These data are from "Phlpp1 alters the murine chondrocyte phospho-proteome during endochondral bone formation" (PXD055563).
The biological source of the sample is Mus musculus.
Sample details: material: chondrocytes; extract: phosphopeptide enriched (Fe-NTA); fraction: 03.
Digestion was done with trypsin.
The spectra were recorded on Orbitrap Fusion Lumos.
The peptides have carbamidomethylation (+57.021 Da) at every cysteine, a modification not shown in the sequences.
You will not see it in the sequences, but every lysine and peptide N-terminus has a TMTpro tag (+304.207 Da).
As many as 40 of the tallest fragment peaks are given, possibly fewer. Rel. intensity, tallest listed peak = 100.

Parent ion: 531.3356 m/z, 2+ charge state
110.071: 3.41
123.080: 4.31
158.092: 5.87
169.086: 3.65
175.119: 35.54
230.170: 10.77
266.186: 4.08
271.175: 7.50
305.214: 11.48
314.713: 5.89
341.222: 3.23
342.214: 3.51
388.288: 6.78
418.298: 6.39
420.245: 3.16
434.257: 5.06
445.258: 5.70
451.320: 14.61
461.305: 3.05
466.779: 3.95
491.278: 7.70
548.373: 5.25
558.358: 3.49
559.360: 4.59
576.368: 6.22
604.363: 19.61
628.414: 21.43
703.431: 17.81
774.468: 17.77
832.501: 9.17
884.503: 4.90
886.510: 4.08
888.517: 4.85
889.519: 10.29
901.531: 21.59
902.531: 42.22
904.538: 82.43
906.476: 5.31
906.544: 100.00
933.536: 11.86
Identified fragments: y1 175.119; y6 628.414; b3 604.363; b4 703.431; b5 774.468; tag ion 305.214; b2 491.278; y2-NH3 271.175; a3 576.368; y6²⁺ 314.713; y1-NH3 158.092; b1 434.257; y3-NH3 342.214
Best match: EGIVALR
Confidence: 99%
Molecular formula: C41[13C]7H85N11[15N]2O13
Bond coverage: 6 of 6
Taxon: Mus musculus
Observed mass: 1060.657 Da
Order taken from the database: none